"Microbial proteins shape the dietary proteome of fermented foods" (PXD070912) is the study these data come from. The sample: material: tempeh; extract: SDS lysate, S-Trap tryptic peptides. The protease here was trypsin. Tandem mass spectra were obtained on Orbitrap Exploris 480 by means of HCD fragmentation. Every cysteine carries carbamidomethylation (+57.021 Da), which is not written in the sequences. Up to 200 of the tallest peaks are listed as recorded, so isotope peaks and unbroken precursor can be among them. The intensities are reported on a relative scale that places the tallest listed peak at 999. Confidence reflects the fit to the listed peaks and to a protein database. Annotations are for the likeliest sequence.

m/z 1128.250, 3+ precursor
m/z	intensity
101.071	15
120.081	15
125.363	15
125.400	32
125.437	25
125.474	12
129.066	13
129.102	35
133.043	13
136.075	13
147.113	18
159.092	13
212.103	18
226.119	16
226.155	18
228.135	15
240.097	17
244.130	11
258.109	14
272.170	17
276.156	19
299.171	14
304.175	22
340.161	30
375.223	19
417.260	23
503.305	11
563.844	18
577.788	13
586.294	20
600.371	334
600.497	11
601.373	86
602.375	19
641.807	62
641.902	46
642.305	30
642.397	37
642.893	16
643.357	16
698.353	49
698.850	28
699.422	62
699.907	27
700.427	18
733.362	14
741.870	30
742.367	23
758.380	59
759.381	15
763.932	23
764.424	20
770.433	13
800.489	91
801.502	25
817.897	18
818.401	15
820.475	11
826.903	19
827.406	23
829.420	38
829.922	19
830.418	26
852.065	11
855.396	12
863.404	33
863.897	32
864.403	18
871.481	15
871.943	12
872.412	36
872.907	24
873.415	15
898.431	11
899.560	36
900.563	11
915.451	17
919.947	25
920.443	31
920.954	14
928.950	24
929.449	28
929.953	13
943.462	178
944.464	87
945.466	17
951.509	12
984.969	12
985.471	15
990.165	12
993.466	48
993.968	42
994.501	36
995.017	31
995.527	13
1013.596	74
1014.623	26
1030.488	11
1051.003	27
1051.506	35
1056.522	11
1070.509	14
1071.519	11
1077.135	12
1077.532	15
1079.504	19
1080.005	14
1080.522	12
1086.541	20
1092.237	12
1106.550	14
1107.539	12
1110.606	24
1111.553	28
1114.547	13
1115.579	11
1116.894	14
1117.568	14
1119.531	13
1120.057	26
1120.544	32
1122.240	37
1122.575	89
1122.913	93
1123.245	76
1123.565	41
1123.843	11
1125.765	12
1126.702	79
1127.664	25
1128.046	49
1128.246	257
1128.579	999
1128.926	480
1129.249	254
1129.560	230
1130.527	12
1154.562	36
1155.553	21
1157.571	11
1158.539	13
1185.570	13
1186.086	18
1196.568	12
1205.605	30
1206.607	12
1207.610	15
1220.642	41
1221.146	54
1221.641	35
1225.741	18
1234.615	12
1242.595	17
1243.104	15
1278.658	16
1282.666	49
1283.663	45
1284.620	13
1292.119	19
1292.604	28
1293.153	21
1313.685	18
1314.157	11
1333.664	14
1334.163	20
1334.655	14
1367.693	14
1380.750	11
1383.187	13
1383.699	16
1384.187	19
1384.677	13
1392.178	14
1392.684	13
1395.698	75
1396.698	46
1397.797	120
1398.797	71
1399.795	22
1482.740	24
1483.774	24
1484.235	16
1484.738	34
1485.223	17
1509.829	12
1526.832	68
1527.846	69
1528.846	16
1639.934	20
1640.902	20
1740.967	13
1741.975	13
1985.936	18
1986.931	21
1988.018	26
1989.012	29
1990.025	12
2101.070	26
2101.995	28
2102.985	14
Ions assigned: 101.071 imm. Q, 120.081 imm. F, 129.102 y1-H2O+, 133.043 imm. C(cam), 147.113 y1+, 212.103 int. NP, 226.155 int. PK, 228.135 int. LN, 276.156 y2+, 304.175 b2+, 340.161 int. PNQ, 375.223 y3+, 417.260 b3+, 563.844 y10++, 577.788 b10++, 600.371 y5+, 601.373 y5+ M+1, 602.375 y5+ M+2, 641.807 b11++, 641.902 y12++, 642.305 b11++ M+1, 642.397 y12++ M+1, 642.893 y12++ M+2, 643.357 b5+, 698.353 b12++, 698.850 b12++ M+1, 733.362 b13-NH3++, 741.870 b13++, 742.367 b13++ M+1, 758.380 b6+, 759.381 b6+ M+1, 763.932 y14++, 800.489 y7+, 820.475 y15++, 829.420 b7+, 830.418 b7+ M+1, 863.404 b15-H2O++, 872.412 b15++, 872.907 b15++ M+1, 873.415 b15++ M+2, 899.560 y8+, 900.563 y8+ M+1, 919.947 b16-H2O++, 920.443 b16-H2O++ M+1, 928.950 b16++, 929.449 b16++ M+1, 929.953 b16++ M+2, 943.462 b8+, 944.464 b8+ M+1, 945.466 b8+ M+2, 984.969 b17-NH3++, 985.471 b17-NH3++ M+1, 993.466 b17++, 993.968 b17++ M+1, 1013.596 y9+, 1051.003 b18++, 1051.506 b18++ M+1, 1070.509 b19-H2O++, 1079.504 b19++, 1080.005 b19++ M+1, 1122.240 precursor-H2O+++, 1122.575 precursor-NH3+++, 1122.913 precursor-NH3+++ M+1, 1123.245 precursor-NH3+++ M+2, 1128.246 precursor+++, 1128.579 precursor+++ M+1, 1154.562 b10+, 1185.570 b21++, 1220.642 y22++, 1221.146 y22++ M+1, 1221.641 y22++ M+2, 1225.741 y11+, 1242.595 b22++, 1243.104 b22++ M+1, 1292.119 b23++, 1333.664 b24-H2O++, 1334.163 b24-H2O++ M+1, 1334.655 b24-H2O++ M+2, 1380.750 y13-NH3+, 1383.187 b25-H2O++, 1383.699 b25-H2O++ M+1, 1392.178 b25++, 1392.684 b25++ M+1, 1395.698 b12+, 1396.698 b12+ M+1, 1397.797 y13+, 1398.797 y13+ M+1, 1399.795 y13+ M+2, 1482.740 b13+, 1509.829 y14-NH3+, 1526.832 y14+, 1527.846 y14+ M+1, 1528.846 y14+ M+2, 1639.934 y15+, 1740.967 y16+, 1741.975 y16+ M+1, 1985.936 b17+, 1986.931 b17+ M+1, 1988.018 y18+, 1989.012 y18+ M+1, 1990.025 y18+ M+2
Matches:
1) FRLPEDANPNQISCTLEN[+0.9840]GVLNVTVPKVEK: 95%
Modifications: deamidation on N18
Monoisotopic mass: 3381.7239 Da
Explained intensity: 63%
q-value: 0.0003
Precursor neutral mass: 3381.728 Da